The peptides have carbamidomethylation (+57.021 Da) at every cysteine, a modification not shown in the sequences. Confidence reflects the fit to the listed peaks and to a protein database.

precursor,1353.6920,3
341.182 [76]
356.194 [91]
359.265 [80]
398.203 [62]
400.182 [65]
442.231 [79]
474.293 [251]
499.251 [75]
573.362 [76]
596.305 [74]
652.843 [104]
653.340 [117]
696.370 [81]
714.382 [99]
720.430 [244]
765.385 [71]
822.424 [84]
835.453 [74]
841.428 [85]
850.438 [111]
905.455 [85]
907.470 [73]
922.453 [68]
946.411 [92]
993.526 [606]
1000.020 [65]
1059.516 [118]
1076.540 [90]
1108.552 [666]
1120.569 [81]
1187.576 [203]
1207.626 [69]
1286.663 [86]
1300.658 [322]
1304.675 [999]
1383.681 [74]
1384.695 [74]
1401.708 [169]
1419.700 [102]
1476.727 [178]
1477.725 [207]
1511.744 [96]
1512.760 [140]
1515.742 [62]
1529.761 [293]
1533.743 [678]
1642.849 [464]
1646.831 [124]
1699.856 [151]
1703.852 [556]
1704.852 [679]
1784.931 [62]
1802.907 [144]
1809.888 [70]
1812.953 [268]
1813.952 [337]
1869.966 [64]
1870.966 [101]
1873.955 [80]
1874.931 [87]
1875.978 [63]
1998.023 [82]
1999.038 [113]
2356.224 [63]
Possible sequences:
1) SGTLTYEAVHQLTQLGLGQSTAVGIGGDPVN(deam)GTDFVDVLK (confidence 99%)
Modified residues: deamidation on N31
Chemical formula: C178H284N46O62
Precursor mass error: +1.4 ppm
Matched intensity: 89%
Bond coverage: 27 of 39
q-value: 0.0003
Protein: Succinate--CoA ligase [ADP-forming] subunit alpha (sucD, Q1D6I8)
Organism: Myxococcus xanthus
Order not shown by the fragments: S1-V9, S20-T21, G32-T33, V38-K40
Explained peaks:
341.182 [76] (b4-H2O)
356.194 [91] (internal-GLGQ)
359.265 [80] (y3)
398.203 [62] (unassigned)
400.182 [65] (unassigned)
442.231 [79] (b5-H2O)
474.293 [251] (y4)
499.251 [75] (unassigned)
573.362 [76] (y5)
596.305 [74] (unassigned)
652.843 [104] (y12²⁺)
653.340 [117] (y12²⁺+i)
696.370 [81] (unassigned)
714.382 [99] (unassigned)
720.430 [244] (y6)
765.385 [71] (b14²⁺)
822.424 [84] (unassigned)
835.453 [74] (y7)
841.428 [85] (b16-H2O²⁺)
850.438 [111] (b16²⁺)
905.455 [85] (unassigned)
907.470 [73] (unassigned)
922.453 [68] (b9)
946.411 [92] (unassigned)
993.526 [606] (y9)
1000.020 [65] (unassigned)
1059.516 [118] (b10)
1076.540 [90] (unassigned)
1108.552 [666] (y10)
1120.569 [81] (b22-NH3²⁺)
1187.576 [203] (b11)
1207.626 [69] (y11)
1286.663 [86] (y12-H2O)
1300.658 [322] (b12)
1304.675 [999] (y12)
1383.681 [74] (b13-H2O)
1384.695 [74] (b13-H2O+i)
1401.708 [169] (b13)
1419.700 [102] (y13)
1476.727 [178] (y14)
1477.725 [207] (y14+i)
1511.744 [96] (b14-H2O)
1512.760 [140] (b14-H2O+i)
1515.742 [62] (y15-H2O)
1529.761 [293] (b14)
1533.743 [678] (y15)
1642.849 [464] (b15)
1646.831 [124] (y16)
1699.856 [151] (b16)
1703.852 [556] (y17)
1704.852 [679] (y17+i)
1784.931 [62] (unassigned)
1802.907 [144] (y18)
1809.888 [70] (unassigned)
1812.953 [268] (b17)
1813.952 [337] (b17+i)
1869.966 [64] (b18)
1870.966 [101] (b18+i)
1873.955 [80] (y19)
1874.931 [87] (unassigned)
1875.978 [63] (unassigned)
1998.023 [82] (b19)
1999.038 [113] (b19+i)
2356.224 [63] (b23)

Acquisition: Sample from Myxococcus xanthus DK 1622. The sample: strain: DK1622 derivative. The proteins underwent trypsin digestion. The experiment used Q Exactive as its mass spectrometer.